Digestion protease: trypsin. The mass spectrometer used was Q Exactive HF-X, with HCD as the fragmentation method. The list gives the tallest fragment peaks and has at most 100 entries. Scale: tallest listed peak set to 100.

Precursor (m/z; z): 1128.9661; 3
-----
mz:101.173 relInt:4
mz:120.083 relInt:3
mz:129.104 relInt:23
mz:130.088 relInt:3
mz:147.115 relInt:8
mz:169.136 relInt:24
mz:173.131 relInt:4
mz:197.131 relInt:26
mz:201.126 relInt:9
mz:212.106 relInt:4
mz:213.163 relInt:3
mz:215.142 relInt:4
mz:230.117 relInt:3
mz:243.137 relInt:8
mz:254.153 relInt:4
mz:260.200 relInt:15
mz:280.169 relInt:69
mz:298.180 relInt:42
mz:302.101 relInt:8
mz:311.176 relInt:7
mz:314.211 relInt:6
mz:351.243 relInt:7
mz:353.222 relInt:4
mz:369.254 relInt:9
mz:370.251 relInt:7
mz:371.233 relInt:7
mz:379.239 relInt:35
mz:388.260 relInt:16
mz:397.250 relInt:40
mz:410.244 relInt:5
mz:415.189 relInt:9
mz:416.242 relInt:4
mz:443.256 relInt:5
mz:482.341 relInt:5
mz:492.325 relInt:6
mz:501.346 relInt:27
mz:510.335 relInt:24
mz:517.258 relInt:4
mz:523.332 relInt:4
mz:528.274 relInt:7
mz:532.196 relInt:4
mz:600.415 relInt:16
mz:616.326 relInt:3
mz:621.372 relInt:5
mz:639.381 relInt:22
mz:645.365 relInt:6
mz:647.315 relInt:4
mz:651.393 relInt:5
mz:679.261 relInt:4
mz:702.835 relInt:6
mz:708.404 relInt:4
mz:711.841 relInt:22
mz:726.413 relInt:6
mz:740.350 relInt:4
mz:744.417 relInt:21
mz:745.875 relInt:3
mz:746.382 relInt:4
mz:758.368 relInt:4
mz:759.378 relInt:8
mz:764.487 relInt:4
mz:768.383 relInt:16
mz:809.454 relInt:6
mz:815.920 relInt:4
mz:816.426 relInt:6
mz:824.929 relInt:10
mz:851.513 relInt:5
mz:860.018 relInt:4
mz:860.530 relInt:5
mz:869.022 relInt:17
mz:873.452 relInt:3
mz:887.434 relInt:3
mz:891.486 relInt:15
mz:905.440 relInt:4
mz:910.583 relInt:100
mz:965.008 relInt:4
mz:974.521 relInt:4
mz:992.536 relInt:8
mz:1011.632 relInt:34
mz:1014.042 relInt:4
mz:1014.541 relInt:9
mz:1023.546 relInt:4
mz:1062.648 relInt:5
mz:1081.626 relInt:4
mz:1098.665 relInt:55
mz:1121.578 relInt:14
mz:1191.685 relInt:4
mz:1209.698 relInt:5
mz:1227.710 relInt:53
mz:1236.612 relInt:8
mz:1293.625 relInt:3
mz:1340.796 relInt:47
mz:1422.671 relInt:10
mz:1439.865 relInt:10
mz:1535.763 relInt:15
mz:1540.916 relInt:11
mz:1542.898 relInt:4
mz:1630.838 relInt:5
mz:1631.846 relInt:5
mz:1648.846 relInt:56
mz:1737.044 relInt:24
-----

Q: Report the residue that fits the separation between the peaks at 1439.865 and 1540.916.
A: The spacing of 101.051 matches threonine (T), whose residue mass is 101.048.

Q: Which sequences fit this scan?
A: KVGMTQVFTEN(deam)GELIPVTVIESTPNVVLQLK, probability 0.99

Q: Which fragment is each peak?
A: 120.083 [F immonium], 129.104 [y1-H2O], 130.088 [y1-NH3], 147.115 [y1], 169.136 [internal PV-CO], 173.131 [internal VT-CO], 197.131 [internal PV], 201.126 [internal VT], 212.106 [internal PN], 213.163 [internal VI], 215.142 [internal EL-CO], 230.117 [internal TQ], 243.137 [internal EL], 260.200 [y2], 280.169 [internal PVT-H2O], 298.180 [internal PVT], 302.101 [internal EN(deam)G], 311.176 [internal PNV], 314.211 [internal TVI], 370.251 [y3-H2O], 371.233 [y3-NH3], 388.260 [y3], 397.250 [internal PVTV], 410.244 [internal PNVV], 415.189 [internal N(deam)GEL], 416.242 [b4], 443.256 [internal TVIE], 501.346 [y4], 510.335 [internal PVTVI], 523.332 [internal PNVVL], 600.415 [y5], 639.381 [internal PVTVIE], 647.315 [b12²⁺], 651.393 [internal PNVVLQ], 702.835 [b13-H2O²⁺], 711.841 [b13²⁺], 744.417 [b7], 759.378 [b14-H2O²⁺], 768.383 [b14²⁺], 815.920 [b15-H2O²⁺], 816.426 [b15-H2O²⁺ M+1], 824.929 [b15²⁺], 860.018 [y16-H2O²⁺], 869.022 [y16²⁺], 873.452 [b16²⁺], 891.486 [b8], 910.583 [y8], 965.008 [b18-NH3²⁺], 974.521 [b9-H2O], 992.536 [b9], 1011.632 [y9], 1014.042 [b19-H2O²⁺], 1014.541 [b19-NH3²⁺], 1098.665 [y10], 1121.578 [b10], 1209.698 [y11-H2O], 1227.710 [y11], 1236.612 [b11], 1293.625 [b12], 1340.796 [y12], 1422.671 [b13], 1439.865 [y13], 1535.763 [b14], 1540.916 [y14], 1630.838 [b15-H2O], 1631.846 [b15-H2O M+1], 1648.846 [b15], 1737.044 [y16]

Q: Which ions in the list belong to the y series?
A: y1, y2, y3, y4, y5, y8, y9, y10, y11, y12, y13, y14 and y16.